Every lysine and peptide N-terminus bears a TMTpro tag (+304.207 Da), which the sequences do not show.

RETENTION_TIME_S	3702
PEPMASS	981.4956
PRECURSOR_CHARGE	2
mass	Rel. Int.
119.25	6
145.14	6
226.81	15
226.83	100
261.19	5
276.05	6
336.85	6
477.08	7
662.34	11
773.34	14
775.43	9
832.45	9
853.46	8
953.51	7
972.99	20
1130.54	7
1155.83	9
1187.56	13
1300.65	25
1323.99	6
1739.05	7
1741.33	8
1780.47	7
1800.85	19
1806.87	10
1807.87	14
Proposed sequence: NQDLGPFISHEMNR
Confidence: 0.90
Other contenders: none in contention
Monoisotopic mass: 1960.9750 Da | Precursor error: +0.8 ppm | Stretches of unproven order: N1-D3, P6-I8, S9-R14
Explained peaks:
662.34	b(3)
773.34	y(6)
775.43	b(4)
832.45	b(5)
972.99	parent-NH3^2
1130.54	y(9)
1187.56	y(10)
1300.65	y(11)

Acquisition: For digestion, trypsin was used. Source instrument: Orbitrap Fusion Lumos.